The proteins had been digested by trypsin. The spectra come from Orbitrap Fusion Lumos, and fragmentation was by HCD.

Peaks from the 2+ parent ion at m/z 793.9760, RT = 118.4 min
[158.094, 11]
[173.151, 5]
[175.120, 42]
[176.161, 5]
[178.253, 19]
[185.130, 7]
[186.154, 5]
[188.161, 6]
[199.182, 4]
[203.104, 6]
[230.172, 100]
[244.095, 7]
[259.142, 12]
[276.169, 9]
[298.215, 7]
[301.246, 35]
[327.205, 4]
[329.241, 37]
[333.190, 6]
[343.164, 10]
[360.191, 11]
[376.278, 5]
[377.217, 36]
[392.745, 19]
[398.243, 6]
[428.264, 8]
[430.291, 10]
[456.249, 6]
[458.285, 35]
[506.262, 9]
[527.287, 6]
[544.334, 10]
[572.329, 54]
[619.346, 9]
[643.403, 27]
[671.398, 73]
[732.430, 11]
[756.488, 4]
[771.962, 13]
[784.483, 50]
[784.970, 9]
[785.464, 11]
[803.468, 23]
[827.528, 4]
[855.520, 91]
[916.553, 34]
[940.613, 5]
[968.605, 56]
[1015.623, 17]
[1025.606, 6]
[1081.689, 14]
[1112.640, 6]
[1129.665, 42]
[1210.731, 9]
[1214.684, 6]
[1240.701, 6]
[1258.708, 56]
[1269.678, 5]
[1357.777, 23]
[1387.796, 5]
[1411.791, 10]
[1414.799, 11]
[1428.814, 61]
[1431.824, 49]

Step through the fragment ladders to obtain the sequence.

In neutral form, the 2+ precursor at m/z 793.9760 has a mass of 1585.937 Da.

The y ladder begins at 19.018 (water plus a proton) and is read from the C-terminus:
y1 175.120: +156.102 = R
y2 276.169: +101.049 = T
y3 377.217: +101.048 = T
y4 506.262: +129.045 = E
y5 619.346: +113.084 = L/I
y6 732.430: +113.084 = L/I
y7 803.468: +71.038 = A
y8 916.553: +113.085 = L/I
y9 1015.623: +99.070 = V
y10 1129.665: +114.042 = N
y11 1258.708: +129.043 = E
Delta (MH+ - last y): 328.24 = V with the terminal +229.16

The b series is read from the N-terminus and starts from a proton (1.007):
b1 329.241: +328.234 = V with the terminal +229.16
b2 458.285: +129.044 = E
b3 572.329: +114.044 = N
b4 671.398: +99.069 = V
b5 784.483: +113.085 = L/I
b6 855.520: +71.037 = A
b7 968.605: +113.085 = L/I
b8 1081.689: +113.084 = L/I
b9 1210.731: +129.042 = E
From the end of the b ladder to the whole peptide (MH+, less water): 358.20 = a gap (residues unknown)

The assignment is [TMT6plex]-VENVIALIETTR, and calculation gives its mass as 1585.924 Da. Telling L from I takes more than these masses.

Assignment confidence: 0.99
Ion assignments: 175.12 [y1], 276.17 [y2], 377.22 [y3], 506.26 [y4], 619.35 [y5], 732.43 [y6], 803.47 [y7], 916.55 [y8], 1015.62 [y9], 1129.67 [y10], 1258.71 [y11], 329.24 [b1], 458.29 [b2], 572.33 [b3], 671.40 [b4], 784.48 [b5], 855.52 [b6], 968.61 [b7], 1081.69 [b8], 1210.73 [b9], 158.09 [y1-NH3], 259.14 [y2-NH3], 360.19 [y3-NH3], 1112.64 [y10-NH3], 1240.70 [y11-H2O], 301.25 [a1], 430.29 [a2], 544.33 [a3], 643.40 [a4], 756.49 [a5], 827.53 [a6], 940.61 [a7], 784.97 [precursor-H2O++], 785.46 [precursor-NH3++], 185.13 [internal IA], 203.10 [internal TT], 244.10 [internal EN], 298.22 [internal IAL], 327.21 [internal NVI], 343.16 [internal ENV], 398.24 [internal NVIA], 456.25 [internal ENVI], 230.17 [whole tag]